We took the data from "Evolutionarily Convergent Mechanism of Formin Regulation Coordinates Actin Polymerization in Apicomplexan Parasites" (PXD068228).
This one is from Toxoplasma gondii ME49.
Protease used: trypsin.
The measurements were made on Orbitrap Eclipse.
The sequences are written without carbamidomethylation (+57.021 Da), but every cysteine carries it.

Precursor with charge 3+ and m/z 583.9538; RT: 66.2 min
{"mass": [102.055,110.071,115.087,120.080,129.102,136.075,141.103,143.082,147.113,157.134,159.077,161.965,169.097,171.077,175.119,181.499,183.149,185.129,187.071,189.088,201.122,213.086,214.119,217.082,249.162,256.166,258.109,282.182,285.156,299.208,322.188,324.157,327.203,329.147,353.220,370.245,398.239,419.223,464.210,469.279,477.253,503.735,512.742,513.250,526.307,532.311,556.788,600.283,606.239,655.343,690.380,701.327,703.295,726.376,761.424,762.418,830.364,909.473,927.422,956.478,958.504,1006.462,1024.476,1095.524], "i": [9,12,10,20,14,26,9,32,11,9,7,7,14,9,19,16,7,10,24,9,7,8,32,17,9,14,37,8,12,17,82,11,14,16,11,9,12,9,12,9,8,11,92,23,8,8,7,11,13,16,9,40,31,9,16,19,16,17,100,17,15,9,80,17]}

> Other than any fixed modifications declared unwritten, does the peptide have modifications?
No, none.

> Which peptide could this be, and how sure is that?
AAALAAGEAPPETYDFR, secure

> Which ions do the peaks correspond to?
175.119 = y1, 322.188 = y2, 600.283 = y4, 701.327 = y5, 830.364 = y6, 927.422 = y7, 464.210 = y7^2+, 1024.476 = y8, 512.742 = y8^2+, 1095.524 = y9, 143.082 = b2, 214.119 = b3, 327.203 = b4, 398.239 = b5, 469.279 = b6, 655.343 = b8, 726.376 = b9, 1006.462 = y8-H2O, 503.735 = y8-H2O^2+, 115.087 = a2, 299.208 = a4, 370.245 = a5, 141.103 = int(AP-CO), 157.134 = int(AL-CO), 159.077 = int(GE-CO), 169.097 = int(AP), 185.129 = int(AL), 187.071 = int(GE), 256.166 = int(AAL), 258.109 = int(AGE), 324.157 = int(PPE), 329.147 = int(AAGE), 606.239 = int(PETYD), 703.295 = int(PPETYD), 102.055 = imm E, 120.080 = imm F, 136.075 = imm Y

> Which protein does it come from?
K Homology domain-containing protein (TGME49_241170, S8FAG1), residues 1132 to 1148.

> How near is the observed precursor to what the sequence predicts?
Theoretical m/z 583.9529; mass error +1.5 ppm.